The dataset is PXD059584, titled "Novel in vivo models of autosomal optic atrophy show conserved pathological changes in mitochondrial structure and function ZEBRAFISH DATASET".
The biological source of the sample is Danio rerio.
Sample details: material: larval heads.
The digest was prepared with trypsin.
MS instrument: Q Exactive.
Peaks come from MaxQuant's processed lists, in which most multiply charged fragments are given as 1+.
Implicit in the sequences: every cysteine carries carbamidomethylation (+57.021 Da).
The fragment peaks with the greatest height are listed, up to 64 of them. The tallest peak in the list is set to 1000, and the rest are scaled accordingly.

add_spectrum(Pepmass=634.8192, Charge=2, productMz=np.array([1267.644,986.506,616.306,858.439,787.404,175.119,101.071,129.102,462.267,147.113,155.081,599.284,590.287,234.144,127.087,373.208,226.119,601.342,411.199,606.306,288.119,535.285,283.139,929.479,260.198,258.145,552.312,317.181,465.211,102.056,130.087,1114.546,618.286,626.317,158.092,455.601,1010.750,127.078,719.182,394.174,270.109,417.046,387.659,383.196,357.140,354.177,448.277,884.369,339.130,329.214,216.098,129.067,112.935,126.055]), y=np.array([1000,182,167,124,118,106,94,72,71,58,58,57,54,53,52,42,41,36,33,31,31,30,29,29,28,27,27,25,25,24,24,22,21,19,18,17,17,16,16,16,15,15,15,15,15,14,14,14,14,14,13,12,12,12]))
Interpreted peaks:
imm Q	101.07
imm E	102.06
a2+	127.09
y1-H2O+	129.10
y1-NH3+	130.09
y1+	147.11
b2+	155.08
b3+	283.14
y3+	317.18
int(PQGA)	354.18
b5-NH3+	394.17
b5+	411.20
b6-NH3+	465.21
y6+	601.34
y13++	606.31
parent-NH3++	626.32
y8+	787.40
y9+	858.44
y10+	929.48
y11+	986.51
y12+	1114.55
Peptide call: GPQGAAGEAGRP(ox)GK, probability 75%
Observed mass: 1267.624 Da